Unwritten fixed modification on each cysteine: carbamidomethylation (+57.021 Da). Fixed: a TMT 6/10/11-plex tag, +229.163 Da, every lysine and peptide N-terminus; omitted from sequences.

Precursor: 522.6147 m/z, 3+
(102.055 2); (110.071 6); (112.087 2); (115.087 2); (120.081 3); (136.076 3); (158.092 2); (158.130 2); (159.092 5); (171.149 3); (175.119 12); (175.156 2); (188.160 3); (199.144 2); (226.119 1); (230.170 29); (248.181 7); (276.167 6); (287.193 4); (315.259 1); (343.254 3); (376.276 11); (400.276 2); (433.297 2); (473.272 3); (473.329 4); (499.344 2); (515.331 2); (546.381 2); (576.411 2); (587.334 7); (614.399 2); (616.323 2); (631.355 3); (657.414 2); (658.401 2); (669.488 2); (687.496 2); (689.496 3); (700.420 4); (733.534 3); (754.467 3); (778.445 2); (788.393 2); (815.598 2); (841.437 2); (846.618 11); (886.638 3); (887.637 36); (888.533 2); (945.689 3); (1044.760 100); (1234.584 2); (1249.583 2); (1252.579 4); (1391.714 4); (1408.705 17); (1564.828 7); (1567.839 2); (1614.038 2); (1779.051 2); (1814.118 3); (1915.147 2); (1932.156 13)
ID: GWWEMKDR
Match confidence: strong, 90%
PTMs: only the fixed ones; Monoisotopic mass: 1564.8226 Da; Explained intensity: 18%; Bond coverage: 4 of 7; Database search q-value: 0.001; Species: Homo sapiens
Interpreted peaks:
175.119 → y1
778.445 → y4
287.193 → b1
473.272 → b2
788.393 → b4
1391.714 → b7
158.092 → y1-NH3
631.355 → a3
102.055 → Imm-E
112.087 → Imm-R-NH3
159.092 → Imm-W
230.170 → whole tag

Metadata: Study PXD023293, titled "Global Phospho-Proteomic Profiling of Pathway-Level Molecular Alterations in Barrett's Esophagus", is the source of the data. The specimen is from Homo sapiens. The sample: material: esophageal biopsy; multiplexed: Barrett's esophagus, paired adjacent normal and non-Barrett's control biopsies. enzyme=trypsin. MS/MS acquired on Q Exactive HF-X. These are deconvoluted peaks, so an ion of higher charge, the precursor included, can appear at its 1+ m/z.